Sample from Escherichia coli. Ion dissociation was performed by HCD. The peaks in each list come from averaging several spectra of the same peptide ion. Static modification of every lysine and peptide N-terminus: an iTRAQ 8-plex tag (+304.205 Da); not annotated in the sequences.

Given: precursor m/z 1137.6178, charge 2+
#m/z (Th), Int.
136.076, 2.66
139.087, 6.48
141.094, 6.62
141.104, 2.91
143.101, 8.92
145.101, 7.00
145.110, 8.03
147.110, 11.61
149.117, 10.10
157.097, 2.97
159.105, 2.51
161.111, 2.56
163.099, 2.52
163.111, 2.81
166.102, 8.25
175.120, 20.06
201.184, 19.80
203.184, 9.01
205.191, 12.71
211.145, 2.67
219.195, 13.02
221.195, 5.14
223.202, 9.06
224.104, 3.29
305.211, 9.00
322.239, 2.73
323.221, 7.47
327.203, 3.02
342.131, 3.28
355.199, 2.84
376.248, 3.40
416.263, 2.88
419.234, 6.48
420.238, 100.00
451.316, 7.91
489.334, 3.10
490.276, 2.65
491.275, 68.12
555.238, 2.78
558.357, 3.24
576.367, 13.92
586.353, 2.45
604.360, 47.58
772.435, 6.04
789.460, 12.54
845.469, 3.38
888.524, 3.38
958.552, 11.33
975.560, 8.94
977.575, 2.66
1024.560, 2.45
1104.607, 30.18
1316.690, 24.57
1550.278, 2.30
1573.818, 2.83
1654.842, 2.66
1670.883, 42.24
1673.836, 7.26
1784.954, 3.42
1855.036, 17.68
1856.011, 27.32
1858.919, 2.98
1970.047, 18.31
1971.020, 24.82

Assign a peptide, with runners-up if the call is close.
* N[Deamidated]AIPSGIPDESVPLYLQR	high

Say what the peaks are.
136.08 (Y immonium) | 175.12 (y1) | 211.15 (internal-IP) | 305.21 (cleaved tag) | 342.13 (internal-PDE) | 355.20 (internal-IPSG) | 416.26 (y3) | 420.24 (b1) | 491.28 (b2) | 576.37 (a3) | 586.35 (b3-H2O) | 604.36 (b3) | 772.44 (y6-NH3) | 789.46 (y6) | 845.47 (b6) | 888.52 (y7) | 958.55 (b7) | 975.56 (y8) | 1104.61 (y9) | 1316.69 (y11) | 1573.82 (y14) | 1670.88 (y15)